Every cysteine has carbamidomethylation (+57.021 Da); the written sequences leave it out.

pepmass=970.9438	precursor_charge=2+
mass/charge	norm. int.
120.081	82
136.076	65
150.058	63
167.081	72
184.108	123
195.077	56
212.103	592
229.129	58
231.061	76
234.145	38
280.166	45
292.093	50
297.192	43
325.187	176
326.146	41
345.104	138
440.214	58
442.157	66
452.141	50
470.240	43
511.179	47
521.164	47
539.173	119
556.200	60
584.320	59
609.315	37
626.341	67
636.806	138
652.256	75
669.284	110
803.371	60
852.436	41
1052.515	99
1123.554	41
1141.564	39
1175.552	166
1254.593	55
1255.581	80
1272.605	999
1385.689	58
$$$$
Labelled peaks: 120.081 -> imm. F, 150.058 -> y1, 184.108 -> internal NP-CO, 212.103 -> internal NP, 231.061 -> b2, 325.187 -> internal PNL, 326.146 -> internal NPN, 345.104 -> b3, 442.157 -> b4, 470.240 -> internal PPFQ, 539.173 -> b5-NH3, 556.200 -> b5, 626.341 -> internal PPFQR, 636.806 -> y11²⁺, 652.256 -> b6-NH3, 669.284 -> b6, 803.371 -> y7, 1175.552 -> y10, 1254.593 -> y11-H2O, 1255.581 -> y11-NH3, 1272.605 -> y11, 1385.689 -> y12
First choice: DDNPNLPPFQRPEAEAM
Assignment confidence: very high, 99%
Close rivals: none
PTMs: none
Bonds covered: 8 of 16
Source protein: Albumin (Alb, P02770)
Organism: Rattus norvegicus
Order taken from the database: P8-Q10, R11-A16

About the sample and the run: Sample species: Rattus norvegicus. Sample details: method: nanoLC-MS/MS, data-dependent acquisition, label-free. The proteins underwent trypsin digestion.